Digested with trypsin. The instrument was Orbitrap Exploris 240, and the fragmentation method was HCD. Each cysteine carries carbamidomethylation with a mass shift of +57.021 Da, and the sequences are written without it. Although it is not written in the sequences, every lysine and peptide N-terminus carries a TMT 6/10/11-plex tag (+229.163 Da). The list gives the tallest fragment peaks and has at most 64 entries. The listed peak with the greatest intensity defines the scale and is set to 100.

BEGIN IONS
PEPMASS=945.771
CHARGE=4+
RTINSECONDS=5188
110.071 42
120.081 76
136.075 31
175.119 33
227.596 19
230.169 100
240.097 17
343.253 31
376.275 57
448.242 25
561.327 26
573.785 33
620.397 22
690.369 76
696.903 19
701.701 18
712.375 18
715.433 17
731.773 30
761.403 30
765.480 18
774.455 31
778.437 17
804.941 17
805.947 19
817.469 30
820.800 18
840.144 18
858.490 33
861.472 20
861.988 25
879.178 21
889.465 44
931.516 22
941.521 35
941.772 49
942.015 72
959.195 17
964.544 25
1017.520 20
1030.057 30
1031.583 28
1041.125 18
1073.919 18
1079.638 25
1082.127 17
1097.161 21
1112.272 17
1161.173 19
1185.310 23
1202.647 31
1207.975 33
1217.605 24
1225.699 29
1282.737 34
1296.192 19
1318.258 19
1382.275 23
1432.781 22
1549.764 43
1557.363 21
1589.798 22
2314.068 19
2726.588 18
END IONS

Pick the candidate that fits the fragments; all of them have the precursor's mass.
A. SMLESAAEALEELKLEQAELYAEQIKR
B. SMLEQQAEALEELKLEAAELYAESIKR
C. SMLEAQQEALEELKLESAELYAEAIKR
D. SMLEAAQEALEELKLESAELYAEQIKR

The peptide is SMLEAQQEALEELKLESAELYAEAIKR (C). The counts of b and y ions that match are 6 for A, 16 for B, 20 for C and 7 for D.

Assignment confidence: very strong
Fragment assignments:
230.169  intact tag
690.369  b4
942.015  precursor-17^4 13C2
941.772  precursor-17^4 13C
889.465  b6
941.521  precursor-17^4
175.119  y1
774.455  y16^3
1202.647  b26^3
136.075  Imm-Y
817.469  y17^3
761.403  b5
1030.057  b14^2
1225.699  y17^2
561.327  b3
1079.638  y7
964.544  y21^3
448.242  b2
1217.605  b9
1382.275  y20^2
861.472  a6
1017.520  b7
1161.173  y16^2
696.903  y10^2
1073.919  y24^3
804.941  y12^2